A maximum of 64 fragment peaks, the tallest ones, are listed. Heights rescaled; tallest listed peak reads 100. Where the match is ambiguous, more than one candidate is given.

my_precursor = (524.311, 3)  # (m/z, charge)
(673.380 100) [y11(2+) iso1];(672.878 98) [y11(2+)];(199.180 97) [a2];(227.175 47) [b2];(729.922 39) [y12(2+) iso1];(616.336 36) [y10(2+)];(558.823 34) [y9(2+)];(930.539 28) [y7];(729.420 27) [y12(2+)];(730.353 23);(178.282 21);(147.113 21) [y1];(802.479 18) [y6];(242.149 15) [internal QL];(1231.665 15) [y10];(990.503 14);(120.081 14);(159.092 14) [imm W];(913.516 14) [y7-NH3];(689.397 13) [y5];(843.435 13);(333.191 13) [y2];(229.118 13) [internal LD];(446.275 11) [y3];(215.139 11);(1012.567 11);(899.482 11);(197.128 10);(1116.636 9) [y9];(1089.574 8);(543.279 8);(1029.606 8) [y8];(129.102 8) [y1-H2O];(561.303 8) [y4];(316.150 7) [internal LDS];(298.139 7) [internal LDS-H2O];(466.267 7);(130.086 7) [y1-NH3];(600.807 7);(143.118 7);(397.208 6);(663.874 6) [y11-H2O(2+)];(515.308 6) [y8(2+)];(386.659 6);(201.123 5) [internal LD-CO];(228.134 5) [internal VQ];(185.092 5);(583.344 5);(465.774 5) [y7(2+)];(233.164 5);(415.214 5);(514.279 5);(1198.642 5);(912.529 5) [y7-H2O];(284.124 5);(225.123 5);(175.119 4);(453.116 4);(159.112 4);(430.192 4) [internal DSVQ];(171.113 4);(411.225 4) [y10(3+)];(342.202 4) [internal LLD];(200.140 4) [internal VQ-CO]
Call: ILLDSVQLKDLWK - 0.99
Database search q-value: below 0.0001
Protein match: 1-phosphatidylinositol 3-phosphate 5-kinase (PIKFYVE, Q9Y2I7)
Protein's organism: Homo sapiens
Neutral mass: 1569.911 Da
Residues the ladder does not order: none

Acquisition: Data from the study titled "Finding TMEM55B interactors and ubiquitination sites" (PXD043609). The specimen is from Homo sapiens. The sample: strain: U2OS; material: cells; genotype: overexpression of TMEM55B-GFP; extract: GFP immunoprecipitation, gel bands. Protein cleavage by trypsin. Instrument = Orbitrap Fusion Lumos; fragmentation = HCD.